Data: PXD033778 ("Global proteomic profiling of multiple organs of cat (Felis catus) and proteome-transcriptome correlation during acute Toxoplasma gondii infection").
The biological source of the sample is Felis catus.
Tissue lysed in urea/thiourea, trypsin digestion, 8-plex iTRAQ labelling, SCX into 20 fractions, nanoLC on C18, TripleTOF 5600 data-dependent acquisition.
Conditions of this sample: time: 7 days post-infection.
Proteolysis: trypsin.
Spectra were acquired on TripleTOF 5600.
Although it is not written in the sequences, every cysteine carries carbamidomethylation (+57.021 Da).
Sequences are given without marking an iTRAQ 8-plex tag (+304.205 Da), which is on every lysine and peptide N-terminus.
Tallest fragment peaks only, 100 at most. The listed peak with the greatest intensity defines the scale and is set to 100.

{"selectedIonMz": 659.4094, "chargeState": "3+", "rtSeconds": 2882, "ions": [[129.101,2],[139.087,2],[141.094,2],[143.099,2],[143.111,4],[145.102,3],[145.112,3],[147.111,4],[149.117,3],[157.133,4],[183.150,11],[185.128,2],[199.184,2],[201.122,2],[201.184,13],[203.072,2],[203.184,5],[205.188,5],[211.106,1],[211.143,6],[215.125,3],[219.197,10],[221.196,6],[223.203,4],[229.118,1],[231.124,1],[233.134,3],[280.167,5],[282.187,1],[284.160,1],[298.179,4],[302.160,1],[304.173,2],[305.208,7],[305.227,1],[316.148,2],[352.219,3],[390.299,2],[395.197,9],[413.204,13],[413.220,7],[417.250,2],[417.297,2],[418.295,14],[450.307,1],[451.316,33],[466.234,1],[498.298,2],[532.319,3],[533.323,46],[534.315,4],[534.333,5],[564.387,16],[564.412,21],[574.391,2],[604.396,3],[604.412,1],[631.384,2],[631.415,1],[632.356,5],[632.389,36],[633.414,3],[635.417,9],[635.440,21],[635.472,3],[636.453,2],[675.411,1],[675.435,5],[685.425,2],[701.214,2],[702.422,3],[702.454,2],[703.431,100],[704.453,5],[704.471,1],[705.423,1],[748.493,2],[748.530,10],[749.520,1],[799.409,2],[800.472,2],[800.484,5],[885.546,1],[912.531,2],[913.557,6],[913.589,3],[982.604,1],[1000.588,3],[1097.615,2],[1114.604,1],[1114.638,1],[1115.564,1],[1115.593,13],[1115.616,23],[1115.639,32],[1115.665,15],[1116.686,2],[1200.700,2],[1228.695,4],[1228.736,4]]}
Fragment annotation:
- y1, 451.316
- y2, 564.412
- y3, 635.440
- y4, 748.530
- b1, 418.295
- b2, 533.323
- b3, 632.389
- b4, 703.431
- b5, 800.484
- b6, 913.557
- b7, 1000.588
- b8, 1115.616
- b9, 1228.695
- b4-H2O, 685.425
- b7-H2O, 982.604
- b8-H2O, 1097.615
- a1, 390.299
- a3, 604.396
- a4, 675.435
- internal IA-CO, 157.133
- internal PI-CO, 183.150
- internal IA, 185.128
- internal IS, 201.122
- internal PI, 211.143
- internal DI, 229.118
- internal ISD, 316.148
- internal PISD, 413.204
Matches:
1. LDVAPISDIIAIK [99%]
Modified residues: only the fixed ones; Calculated mass: 1975.2179 Da; Error: -5.8 ppm; Matched intensity: 57%; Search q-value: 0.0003; Protein match: Electron transfer flavoprotein subunit alpha, mitochondrial (ETFA, A0ABI7Y222); Position in protein: 212-224; Protein's organism: Felis catus